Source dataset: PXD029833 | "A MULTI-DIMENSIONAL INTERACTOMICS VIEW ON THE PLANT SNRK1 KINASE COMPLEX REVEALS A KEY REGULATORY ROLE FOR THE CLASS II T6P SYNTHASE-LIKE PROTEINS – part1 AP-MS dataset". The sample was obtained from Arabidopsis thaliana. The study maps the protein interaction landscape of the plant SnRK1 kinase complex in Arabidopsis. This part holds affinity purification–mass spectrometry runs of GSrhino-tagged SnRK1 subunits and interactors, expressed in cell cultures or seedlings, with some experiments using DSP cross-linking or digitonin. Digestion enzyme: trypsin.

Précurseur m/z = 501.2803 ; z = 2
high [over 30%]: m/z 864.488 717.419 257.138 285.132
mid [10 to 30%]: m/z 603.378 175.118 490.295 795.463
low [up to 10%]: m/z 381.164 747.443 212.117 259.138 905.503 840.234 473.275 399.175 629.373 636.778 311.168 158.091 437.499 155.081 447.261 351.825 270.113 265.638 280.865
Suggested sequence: HFNITLTR
Est. probability: 99%
Modified residues: none
Error: +0.6 ppm
Observed mass: 1000.546 Da
Matched peaks:
| m/z | ion |
|---|---|
| 158.091 | y1-NH3 |
| 175.118 | y1 |
| 257.138 | a2 |
| 259.138 | y2-NH3 |
| 285.132 | b2 |
| 381.164 | b3-H2O |
| 399.175 | b3 |
| 490.295 | y4 |
| 603.378 | y5 |
| 717.419 | y6 |
| 864.488 | y7 |